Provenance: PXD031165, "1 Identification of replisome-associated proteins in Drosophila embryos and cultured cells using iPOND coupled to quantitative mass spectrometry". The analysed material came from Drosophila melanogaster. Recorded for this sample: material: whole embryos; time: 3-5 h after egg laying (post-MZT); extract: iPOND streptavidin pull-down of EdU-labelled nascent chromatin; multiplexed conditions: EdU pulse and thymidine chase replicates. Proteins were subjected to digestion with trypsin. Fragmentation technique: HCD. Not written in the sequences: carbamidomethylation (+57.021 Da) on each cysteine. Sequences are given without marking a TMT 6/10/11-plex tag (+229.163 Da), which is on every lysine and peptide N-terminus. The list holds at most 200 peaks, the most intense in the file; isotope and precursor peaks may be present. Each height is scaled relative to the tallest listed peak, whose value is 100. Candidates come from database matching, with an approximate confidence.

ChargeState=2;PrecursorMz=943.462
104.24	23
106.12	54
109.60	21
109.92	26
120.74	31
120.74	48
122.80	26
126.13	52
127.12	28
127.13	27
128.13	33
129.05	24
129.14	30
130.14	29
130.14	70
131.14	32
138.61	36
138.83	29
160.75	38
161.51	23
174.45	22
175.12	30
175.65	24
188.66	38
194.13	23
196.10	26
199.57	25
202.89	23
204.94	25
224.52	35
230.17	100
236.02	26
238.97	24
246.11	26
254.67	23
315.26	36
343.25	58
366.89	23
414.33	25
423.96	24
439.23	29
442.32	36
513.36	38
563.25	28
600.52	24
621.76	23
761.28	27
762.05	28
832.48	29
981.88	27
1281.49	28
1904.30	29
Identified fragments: 175.12 (y1), 439.23 (y3), 343.25 (b1), 442.32 (b2), 513.36 (b3), 315.26 (a1), 414.33 (a2), 230.17 (cleaved tag), 126.13 (reporter ion), 127.12 (reporter ion), 127.13 (reporter ion), 128.13 (reporter ion), 129.14 (reporter ion), 130.14 (reporter ion), 130.14 (reporter ion), 131.14 (reporter ion)
Likeliest peptide: LVAENVSNEM(ox)DYTR
Estimated probability: 90%
Modifications: oxidation on M10; Molecular formula: C76[13C]4H129N20[15N]O29S; Monoisotopic mass: 1884.9090 Da; Intensity explained: 39%; Bond coverage: 5 of 13; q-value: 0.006; Observed mass: 1884.909 Da; Order not fixed by the main ion series: E4-D11, Y12-T13